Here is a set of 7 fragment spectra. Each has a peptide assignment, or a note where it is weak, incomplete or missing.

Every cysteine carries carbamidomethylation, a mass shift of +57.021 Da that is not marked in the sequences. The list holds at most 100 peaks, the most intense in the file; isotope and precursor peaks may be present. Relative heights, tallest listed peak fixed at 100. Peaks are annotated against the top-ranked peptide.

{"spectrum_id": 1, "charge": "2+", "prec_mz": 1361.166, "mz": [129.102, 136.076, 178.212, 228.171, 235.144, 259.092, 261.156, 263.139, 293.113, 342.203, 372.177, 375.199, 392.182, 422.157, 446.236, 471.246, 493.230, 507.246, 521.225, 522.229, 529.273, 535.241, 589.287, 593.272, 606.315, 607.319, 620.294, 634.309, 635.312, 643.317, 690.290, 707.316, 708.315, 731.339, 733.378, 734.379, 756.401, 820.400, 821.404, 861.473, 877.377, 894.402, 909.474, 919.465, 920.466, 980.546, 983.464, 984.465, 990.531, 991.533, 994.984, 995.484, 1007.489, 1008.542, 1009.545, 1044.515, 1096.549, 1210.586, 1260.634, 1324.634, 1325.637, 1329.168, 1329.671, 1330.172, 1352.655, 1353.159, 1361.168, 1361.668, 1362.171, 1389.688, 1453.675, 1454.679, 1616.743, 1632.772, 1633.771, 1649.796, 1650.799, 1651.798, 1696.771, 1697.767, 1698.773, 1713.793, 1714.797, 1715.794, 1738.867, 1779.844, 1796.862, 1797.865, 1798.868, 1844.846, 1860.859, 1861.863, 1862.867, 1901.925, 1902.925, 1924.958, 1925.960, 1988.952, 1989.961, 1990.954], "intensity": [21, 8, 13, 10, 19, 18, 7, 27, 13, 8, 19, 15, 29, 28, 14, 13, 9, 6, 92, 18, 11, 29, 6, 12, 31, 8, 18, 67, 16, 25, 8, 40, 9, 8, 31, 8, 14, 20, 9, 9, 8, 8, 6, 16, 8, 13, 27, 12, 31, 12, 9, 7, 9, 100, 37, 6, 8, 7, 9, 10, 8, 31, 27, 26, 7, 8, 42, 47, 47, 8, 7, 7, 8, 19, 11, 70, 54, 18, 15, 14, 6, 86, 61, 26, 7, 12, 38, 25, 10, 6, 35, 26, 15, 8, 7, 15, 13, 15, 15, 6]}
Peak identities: 261.156 y2 +NK, 375.199 y3 +N, 446.236 y4 +A, 593.272 y5 +M[Oxidation], 707.316 y6 +N, 820.400 y7 +I, 983.464 y8 +Y, 1096.549 y9 +L, 1210.586 y10 +N, 1324.634 y11 +N, 1453.675 y12 +E, 1616.743 y13 +Y, 1713.793 y14 +P, 1860.859 y15 +F, 1988.952 y16 +K, 994.984 y16^2+, 1044.515 y17^2+ +V, 263.139 b2 +VY, 392.182 b3 +E, 521.225 b4 +E, 634.309 b5 +I, 733.378 b6 +V, 861.473 b7 +K, 1008.542 b8 +F, 1738.867 b14, 1901.925 b15 +Y, 129.102 y1-H2O, 529.273 y5-CH4SO, 643.317 y6-CH4SO, 690.290 y6-NH3, 756.401 y7-CH4SO, 919.465 y8-CH4SO, 1260.634 y11-CH4SO, 1389.688 y12-CH4SO, 1649.796 y14-CH4SO, 1696.771 y14-NH3, 1796.862 y15-CH4SO, 1924.958 y16-CH4SO, 990.531 b8-H2O, 235.144 a2, 493.230 a4, 606.315 a5, 980.546 a8, 1329.168 precursor-CH4SO^2+, 1361.168 precursor^2+, 228.171 int. VK, 259.092 int. EE, 293.113 int. YE, 342.203 int. EIV, 372.177 int. EEI, 422.157 int. YEE, 471.246 int. EEIV, 535.241 int. YEEI, 731.339 int. PYENNL, 136.076 imm Y, 522.229 b4 isotope, 607.319 a5 isotope, 635.312 b5 isotope, 708.315 y6 isotope, 734.379 b6 isotope, 821.404 y7 isotope, 920.466 y8-CH4SO isotope, 984.465 y8 isotope, 991.533 b8-H2O isotope, 995.484 y16^2+ isotope, 1009.545 b8 isotope, 1325.637 y11 isotope, 1329.671 precursor-CH4SO^2+ isotope, 1330.172 precursor-CH4SO^2+ 2nd isotope, 1361.668 precursor^2+ isotope, 1362.171 precursor^2+ 2nd isotope, 1454.679 y12 isotope, 1650.799 y14-CH4SO isotope, 1651.798 y14-CH4SO 2nd isotope, 1697.767 y14-NH3 isotope, 1698.773 y14-NH3 2nd isotope, 1714.797 y14 isotope, 1715.794 y14 2nd isotope, 1797.865 y15-CH4SO isotope, 1798.868 y15-CH4SO 2nd isotope, 1861.863 y15 isotope, 1862.867 y15 2nd isotope, 1902.925 b15 isotope, 1925.960 y16-CH4SO isotope, 1989.961 y16 isotope, 1990.954 y16 2nd isotope
Top candidate: VYEEIVKFPYENNLYINM[Oxidation]ANNK (prob. 99%)

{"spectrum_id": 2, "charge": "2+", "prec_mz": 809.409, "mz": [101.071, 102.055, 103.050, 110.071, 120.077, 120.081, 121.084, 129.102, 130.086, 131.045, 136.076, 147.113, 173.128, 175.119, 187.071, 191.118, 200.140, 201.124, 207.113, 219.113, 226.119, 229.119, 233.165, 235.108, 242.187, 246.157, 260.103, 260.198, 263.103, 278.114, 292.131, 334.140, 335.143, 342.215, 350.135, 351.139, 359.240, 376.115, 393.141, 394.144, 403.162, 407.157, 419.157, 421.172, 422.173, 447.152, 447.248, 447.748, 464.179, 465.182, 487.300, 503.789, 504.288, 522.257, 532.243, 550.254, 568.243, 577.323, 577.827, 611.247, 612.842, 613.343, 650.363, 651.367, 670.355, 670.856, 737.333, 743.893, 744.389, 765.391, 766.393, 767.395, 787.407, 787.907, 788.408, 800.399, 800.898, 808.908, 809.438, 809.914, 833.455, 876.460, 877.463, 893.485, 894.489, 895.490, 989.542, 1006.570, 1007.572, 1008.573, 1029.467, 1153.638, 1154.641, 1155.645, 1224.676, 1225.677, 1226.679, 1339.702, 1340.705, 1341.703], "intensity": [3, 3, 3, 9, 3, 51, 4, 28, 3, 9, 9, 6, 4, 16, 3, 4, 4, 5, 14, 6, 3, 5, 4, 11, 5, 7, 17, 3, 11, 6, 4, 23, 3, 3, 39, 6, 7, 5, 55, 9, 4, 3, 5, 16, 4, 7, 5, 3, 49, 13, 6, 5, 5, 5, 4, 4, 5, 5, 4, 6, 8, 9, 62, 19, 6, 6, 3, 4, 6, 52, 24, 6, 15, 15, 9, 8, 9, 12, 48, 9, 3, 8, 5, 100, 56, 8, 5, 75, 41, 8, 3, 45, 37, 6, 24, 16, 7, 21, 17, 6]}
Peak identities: 175.119 y1 +R, 246.157 y2 +A, 359.240 y3 +L, 487.300 y4 +Q, 650.363 y5 +Y, 765.391 y6 +D, 893.485 y7 +K, 447.248 y7^2+, 1006.570 y8 +I, 503.789 y8^2+, 1153.638 y9 +F, 577.323 y9^2+, 1224.676 y10 +A, 612.842 y10^2+, 1339.702 y11 +D, 670.355 y11^2+, 743.893 y12^2+ +F, 342.215 y3-NH3, 876.460 y7-NH3, 989.542 y8-NH3, 102.055 a1, 187.071 int. DA, 191.118 int. AF-CO, 219.113 int. AF, 235.108 int. FD-CO, 242.187 int. IK, 263.103 int. FD, 292.131 int. YQ, 334.140 int. FDA, 407.157 int. DYQ, 504.288 int. FIKD, 101.071 imm Q, 120.081 imm F, 136.076 imm Y, 121.084 imm F isotope, 335.143 int. FDA isotope, 447.748 y7^2+ isotope, 577.827 y9^2+ isotope, 613.343 y10^2+ isotope, 651.367 y5 isotope, 670.856 y11^2+ isotope, 744.389 y12^2+ isotope, 766.393 y6 isotope, 767.395 y6 2nd isotope, 877.463 y7-NH3 isotope, 894.489 y7 isotope, 895.490 y7 2nd isotope, 1007.572 y8 isotope, 1008.573 y8 2nd isotope, 1154.641 y9 isotope, 1155.645 y9 2nd isotope, 1225.677 y10 isotope, 1226.679 y10 2nd isotope, 1340.705 y11 isotope, 1341.703 y11 2nd isotope
Top candidate: [Acetyl]-SFDAFIKDYQLAR isolated at M+2 (prob. 99%)

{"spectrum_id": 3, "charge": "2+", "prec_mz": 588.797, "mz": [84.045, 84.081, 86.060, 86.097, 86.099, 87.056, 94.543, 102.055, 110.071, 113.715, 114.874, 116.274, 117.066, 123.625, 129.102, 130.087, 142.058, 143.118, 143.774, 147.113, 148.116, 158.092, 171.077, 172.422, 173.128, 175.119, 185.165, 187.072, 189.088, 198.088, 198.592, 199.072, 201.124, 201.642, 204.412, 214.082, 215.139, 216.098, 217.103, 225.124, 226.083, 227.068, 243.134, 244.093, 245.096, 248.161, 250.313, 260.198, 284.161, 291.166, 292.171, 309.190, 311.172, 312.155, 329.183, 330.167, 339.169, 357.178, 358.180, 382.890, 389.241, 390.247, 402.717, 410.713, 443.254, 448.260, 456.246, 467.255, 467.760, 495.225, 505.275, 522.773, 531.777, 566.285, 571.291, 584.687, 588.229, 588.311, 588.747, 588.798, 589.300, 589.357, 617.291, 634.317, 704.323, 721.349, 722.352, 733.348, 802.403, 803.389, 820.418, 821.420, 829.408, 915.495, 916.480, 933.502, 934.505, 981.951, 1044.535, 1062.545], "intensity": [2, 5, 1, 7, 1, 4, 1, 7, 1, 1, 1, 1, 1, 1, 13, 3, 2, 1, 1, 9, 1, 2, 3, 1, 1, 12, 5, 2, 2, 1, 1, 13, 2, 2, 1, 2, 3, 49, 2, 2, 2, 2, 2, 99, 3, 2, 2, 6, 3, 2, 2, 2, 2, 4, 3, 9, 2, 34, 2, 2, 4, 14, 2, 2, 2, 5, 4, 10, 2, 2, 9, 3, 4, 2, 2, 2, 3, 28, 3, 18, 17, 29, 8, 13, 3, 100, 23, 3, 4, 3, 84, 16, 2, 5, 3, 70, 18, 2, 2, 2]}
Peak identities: nothing assigned
Top candidate: no confident match

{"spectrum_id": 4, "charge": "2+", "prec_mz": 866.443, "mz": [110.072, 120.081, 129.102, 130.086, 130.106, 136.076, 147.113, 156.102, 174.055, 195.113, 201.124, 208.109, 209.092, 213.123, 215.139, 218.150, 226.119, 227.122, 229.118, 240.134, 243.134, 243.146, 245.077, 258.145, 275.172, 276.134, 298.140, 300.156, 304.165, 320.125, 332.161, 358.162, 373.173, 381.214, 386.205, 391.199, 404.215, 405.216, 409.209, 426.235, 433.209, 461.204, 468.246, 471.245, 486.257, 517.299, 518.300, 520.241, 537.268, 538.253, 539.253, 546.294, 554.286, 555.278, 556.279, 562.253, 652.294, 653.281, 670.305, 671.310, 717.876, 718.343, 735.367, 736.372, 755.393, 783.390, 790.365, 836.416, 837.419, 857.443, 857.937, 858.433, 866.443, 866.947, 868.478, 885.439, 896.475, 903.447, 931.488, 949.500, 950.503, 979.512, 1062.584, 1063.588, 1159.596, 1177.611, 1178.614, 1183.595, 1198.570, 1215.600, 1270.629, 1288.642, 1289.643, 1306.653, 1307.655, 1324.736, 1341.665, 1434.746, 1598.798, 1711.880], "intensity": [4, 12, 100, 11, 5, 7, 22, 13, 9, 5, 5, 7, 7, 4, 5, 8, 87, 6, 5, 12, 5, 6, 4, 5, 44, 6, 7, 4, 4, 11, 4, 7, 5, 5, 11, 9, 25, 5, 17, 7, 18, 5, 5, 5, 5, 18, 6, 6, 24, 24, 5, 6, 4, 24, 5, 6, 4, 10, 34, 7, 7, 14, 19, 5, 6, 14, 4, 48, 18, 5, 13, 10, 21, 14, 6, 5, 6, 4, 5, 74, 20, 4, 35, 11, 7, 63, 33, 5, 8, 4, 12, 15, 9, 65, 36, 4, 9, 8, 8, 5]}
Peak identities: nothing assigned
Top candidate: unassigned

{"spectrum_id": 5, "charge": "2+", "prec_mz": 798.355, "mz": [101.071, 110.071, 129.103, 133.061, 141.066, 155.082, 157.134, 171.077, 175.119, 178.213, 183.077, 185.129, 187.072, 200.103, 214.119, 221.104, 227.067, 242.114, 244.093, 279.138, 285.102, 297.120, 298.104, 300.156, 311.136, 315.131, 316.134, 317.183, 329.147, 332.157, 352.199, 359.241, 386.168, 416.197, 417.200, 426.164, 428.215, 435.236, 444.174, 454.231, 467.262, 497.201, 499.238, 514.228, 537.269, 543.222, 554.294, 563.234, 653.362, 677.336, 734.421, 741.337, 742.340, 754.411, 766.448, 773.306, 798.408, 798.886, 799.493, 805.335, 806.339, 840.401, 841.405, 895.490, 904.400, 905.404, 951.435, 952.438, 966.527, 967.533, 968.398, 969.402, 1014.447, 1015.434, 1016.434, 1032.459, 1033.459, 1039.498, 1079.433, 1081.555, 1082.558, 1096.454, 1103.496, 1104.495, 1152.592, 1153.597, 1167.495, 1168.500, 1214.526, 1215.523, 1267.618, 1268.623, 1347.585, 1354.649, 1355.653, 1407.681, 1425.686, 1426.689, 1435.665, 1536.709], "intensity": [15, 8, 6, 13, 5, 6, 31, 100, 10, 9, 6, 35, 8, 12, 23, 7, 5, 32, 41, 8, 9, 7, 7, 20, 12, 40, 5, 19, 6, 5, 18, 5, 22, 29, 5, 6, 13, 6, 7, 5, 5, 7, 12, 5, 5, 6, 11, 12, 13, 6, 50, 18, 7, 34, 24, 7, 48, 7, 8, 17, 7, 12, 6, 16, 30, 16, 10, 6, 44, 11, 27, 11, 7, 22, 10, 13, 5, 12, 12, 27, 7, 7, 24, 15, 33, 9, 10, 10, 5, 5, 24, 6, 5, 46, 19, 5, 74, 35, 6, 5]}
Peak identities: 279.138 y2 +M[Oxidation]L, 416.197 y3 +H, 563.234 y4 +M[Oxidation], 805.335 y6 +NQ, 968.398 y7 +Y, 1096.454 y8 +Q, 1167.495 y9 +A, 185.129 b2 +IA, 300.156 b3 +D, 428.215 b4 +Q, 352.199 y3-CH4SO, 499.238 y4-CH4SO, 741.337 y6-CH4SO, 904.400 y7-CH4SO, 1032.459 y8-CH4SO, 1079.433 y8-NH3, 1103.496 y9-CH4SO, 157.134 a2, 315.131 int. ADQ, 386.168 int. ADQA, 101.071 imm Q, 110.071 imm H, 316.134 int. ADQ isotope, 417.200 y3 isotope, 742.340 y6-CH4SO isotope, 806.339 y6 isotope, 905.404 y7-CH4SO isotope, 969.402 y7 isotope, 1033.459 y8-CH4SO isotope, 1104.495 y9-CH4SO isotope, 1168.500 y9 isotope
Top candidate: IADQAQYNQM[Oxidation]HM[Oxidation]L isolated at M+1 (prob. 99%)

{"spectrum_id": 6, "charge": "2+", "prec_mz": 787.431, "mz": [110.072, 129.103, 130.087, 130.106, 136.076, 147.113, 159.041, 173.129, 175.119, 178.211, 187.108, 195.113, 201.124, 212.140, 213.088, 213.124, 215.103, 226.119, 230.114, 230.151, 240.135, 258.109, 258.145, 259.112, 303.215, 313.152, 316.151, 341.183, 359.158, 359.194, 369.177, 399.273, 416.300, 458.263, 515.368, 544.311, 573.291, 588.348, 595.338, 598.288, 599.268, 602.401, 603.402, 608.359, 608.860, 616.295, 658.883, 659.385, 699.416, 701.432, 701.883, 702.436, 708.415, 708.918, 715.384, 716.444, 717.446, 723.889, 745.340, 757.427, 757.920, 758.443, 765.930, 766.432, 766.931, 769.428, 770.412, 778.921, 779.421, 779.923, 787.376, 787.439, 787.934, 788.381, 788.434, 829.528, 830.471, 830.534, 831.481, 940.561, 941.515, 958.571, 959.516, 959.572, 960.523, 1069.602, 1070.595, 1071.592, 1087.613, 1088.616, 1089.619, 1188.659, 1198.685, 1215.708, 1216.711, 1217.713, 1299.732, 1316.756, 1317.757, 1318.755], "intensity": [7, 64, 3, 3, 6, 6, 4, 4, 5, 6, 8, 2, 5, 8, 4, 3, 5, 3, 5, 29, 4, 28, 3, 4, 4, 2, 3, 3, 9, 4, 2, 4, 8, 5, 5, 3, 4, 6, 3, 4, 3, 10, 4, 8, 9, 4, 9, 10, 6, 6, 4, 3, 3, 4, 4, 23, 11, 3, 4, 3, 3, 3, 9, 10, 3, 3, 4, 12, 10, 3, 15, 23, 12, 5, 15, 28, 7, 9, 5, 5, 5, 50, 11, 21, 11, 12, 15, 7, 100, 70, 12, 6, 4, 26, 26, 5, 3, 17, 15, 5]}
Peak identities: 147.113 y1 +K, 303.215 y2 +R, 416.300 y3 +L, 515.368 y4 +V, 602.401 y5 +S, 716.444 y6 +N, 829.528 y7 +I, 958.571 y8 +E, 1087.613 y9 +E, 544.311 y9^2+, 1215.708 y10 +K, 608.359 y10^2+, 1316.756 y11 +T, 658.883 y11^2+, 708.415 y12^2+ +V, 129.103 y1-H2O, 130.087 y1-NH3, 399.273 y3-NH3, 699.416 y6-NH3, 940.561 y8-H2O, 1069.602 y9-H2O, 1070.595 y9-NH3, 1198.685 y10-NH3, 1299.732 y11-NH3, 173.129 int. VT-CO, 187.108 int. SV, 201.124 int. VT, 212.140 int. TK-H2O, 230.151 int. TK, 240.135 int. KE-H2O, 258.145 int. KE, 341.183 int. TKE-H2O, 359.194 int. TKE, 458.263 int. VTKE, 130.106 y1-H2O isotope, 603.402 y5 isotope, 608.860 y10^2+ isotope, 659.385 y11^2+ isotope, 708.918 y12^2+ isotope, 717.446 y6 isotope, 830.534 y7 isotope, 959.572 y8 isotope, 1071.592 y9-NH3 isotope, 1088.616 y9 isotope, 1089.619 y9 2nd isotope, 1216.711 y10 isotope, 1217.713 y10 2nd isotope, 1317.757 y11 isotope, 1318.755 y11 2nd isotope
Top candidate: [Acetyl]-DVTKEEINSVLRK isolated at M+1 (prob. 99%)

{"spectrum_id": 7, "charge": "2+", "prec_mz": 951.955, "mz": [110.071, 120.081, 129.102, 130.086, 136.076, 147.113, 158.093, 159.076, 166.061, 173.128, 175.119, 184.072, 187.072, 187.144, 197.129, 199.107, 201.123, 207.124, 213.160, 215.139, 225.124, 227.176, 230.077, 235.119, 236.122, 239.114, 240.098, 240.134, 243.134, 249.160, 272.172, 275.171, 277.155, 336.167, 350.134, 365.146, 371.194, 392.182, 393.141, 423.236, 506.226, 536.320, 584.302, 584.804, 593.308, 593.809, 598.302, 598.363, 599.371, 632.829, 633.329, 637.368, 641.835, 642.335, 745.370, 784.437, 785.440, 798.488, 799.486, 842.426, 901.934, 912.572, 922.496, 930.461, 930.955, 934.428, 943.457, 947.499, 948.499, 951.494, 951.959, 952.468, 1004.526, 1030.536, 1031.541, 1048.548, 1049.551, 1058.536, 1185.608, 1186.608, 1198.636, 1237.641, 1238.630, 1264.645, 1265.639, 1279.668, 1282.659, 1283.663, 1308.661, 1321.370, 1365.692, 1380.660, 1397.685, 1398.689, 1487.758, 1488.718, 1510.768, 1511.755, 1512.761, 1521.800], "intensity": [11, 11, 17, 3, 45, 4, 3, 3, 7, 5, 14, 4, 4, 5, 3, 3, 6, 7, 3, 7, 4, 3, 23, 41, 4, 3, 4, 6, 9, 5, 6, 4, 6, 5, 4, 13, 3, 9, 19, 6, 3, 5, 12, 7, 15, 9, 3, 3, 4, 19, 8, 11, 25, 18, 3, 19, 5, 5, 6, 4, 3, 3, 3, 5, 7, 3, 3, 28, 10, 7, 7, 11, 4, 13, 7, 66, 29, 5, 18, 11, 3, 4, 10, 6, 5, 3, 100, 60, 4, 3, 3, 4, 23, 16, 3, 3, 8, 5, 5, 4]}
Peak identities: 175.119 y1 +R, 423.236 y3 +FT, 536.320 y4 +I, 637.368 y5 +T, 784.437 y6 +F, 947.499 y7 +Y, 1048.548 y8 +T, 1185.608 y9 +H, 593.308 y9^2+, 1282.659 y10 +P, 641.835 y10^2+, 1397.685 y11 +D, 1510.768 y12 +L, 901.934 y14^2+ +EY, 158.093 y1-NH3, 1030.536 y8-H2O, 584.302 y9-H2O^2+, 1264.645 y10-H2O, 632.829 y10-H2O^2+, 1380.660 y11-NH3, 187.144 int. TI-CO, 197.129 int. TI-H2O, 207.124 int. PH-CO, 215.139 int. TI, 235.119 int. PH, 239.114 int. HT, 249.160 int. YL-CO, 277.155 int. YL, 336.167 int. PHT, 392.182 int. YLD, 110.071 imm H, 120.081 imm F, 136.076 imm Y, 236.122 int. PH isotope, 584.804 y9-H2O^2+ isotope, 593.809 y9^2+ isotope, 633.329 y10-H2O^2+ isotope, 642.335 y10^2+ isotope, 785.440 y6 isotope, 948.499 y7 isotope, 1031.541 y8-H2O isotope, 1049.551 y8 isotope, 1186.608 y9 isotope, 1265.639 y10-H2O isotope, 1283.663 y10 isotope, 1398.689 y11 isotope, 1511.755 y12 isotope, 1512.761 y12 2nd isotope
Top candidate: [Acetyl]-GEYLDPHTYFTIFTR isolated at M+1 (prob. 99%)

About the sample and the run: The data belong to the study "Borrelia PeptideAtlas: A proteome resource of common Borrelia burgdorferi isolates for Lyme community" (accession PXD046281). The sample originates from Borreliella burgdorferi. Proteome resource for common Borrelia burgdorferi isolates, built from total proteome, secretome and membrane proteome datasets of laboratory and infective isolates grown under different conditions. These runs cover B31 in stationary phase, surface-biotinylated membrane proteome of B31-5A4, and a high pH fractionated total proteome of B31-5A4.